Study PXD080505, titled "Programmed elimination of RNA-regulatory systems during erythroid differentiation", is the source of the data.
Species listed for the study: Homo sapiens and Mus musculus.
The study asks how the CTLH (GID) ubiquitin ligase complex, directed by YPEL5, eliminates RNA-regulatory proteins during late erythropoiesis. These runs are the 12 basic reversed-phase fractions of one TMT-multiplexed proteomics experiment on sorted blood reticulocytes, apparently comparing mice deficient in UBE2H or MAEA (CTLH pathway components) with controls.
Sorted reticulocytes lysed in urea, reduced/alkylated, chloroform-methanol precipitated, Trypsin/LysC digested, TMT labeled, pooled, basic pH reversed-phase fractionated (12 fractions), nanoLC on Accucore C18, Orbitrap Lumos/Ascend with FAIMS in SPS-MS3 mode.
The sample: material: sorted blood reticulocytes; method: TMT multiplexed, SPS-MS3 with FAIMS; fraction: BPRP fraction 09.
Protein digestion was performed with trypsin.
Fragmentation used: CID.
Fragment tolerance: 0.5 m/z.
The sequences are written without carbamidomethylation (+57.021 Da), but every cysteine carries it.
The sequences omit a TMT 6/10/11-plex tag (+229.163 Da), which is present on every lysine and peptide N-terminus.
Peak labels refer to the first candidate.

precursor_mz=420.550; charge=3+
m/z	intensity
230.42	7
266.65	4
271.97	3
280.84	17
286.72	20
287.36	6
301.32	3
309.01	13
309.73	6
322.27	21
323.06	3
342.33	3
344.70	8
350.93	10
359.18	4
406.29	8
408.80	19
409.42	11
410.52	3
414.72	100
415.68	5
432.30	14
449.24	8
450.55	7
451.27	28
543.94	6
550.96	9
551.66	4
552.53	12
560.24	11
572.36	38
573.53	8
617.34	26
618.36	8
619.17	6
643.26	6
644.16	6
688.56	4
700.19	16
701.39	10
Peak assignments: 280.84 b3++, 286.72 y5++, 301.32 b1, 322.27 y6++, 344.70 b5++, 350.93 y7++, 432.30 y3 or b2, 560.24 b3, 572.36 y5, 573.53 y5 M+1, 617.34 b4, 618.36 b4 M+1, 643.26 y6, 688.56 b5, 700.19 y7
Best match: AMQGAGT[-18.0106]QER
Conf.: possible
Other possibilities: AMQGAGTQE[-18.0106]R (unlikely)
The site of the modification is ambiguous.
Observed mass: 1258.628 Da